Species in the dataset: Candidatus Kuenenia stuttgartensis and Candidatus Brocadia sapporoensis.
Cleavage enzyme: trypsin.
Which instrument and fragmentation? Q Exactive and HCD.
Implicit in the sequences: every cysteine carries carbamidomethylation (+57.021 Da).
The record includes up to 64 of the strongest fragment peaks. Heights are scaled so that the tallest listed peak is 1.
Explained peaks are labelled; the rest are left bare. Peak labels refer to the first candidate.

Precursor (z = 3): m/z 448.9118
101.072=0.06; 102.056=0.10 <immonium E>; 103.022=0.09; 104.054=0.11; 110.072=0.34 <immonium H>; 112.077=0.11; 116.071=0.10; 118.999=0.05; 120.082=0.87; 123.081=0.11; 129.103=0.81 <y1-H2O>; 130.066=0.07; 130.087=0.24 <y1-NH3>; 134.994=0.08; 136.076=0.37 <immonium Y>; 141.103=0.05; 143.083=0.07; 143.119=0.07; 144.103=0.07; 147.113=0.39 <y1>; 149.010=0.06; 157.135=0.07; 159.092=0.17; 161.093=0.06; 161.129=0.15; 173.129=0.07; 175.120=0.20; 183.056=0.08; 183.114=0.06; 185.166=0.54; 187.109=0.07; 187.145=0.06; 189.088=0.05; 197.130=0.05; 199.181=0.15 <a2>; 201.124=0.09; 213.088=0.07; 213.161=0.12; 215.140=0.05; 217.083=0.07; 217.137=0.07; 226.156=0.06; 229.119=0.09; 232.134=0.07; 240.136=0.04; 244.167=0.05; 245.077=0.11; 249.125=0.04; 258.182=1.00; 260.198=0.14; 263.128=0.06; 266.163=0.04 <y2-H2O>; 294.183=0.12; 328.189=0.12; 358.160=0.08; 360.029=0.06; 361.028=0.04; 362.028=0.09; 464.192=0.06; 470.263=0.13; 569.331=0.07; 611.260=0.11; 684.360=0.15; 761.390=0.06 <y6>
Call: ILDELADKYHK, tentative
Measured neutral mass: 1343.714 Da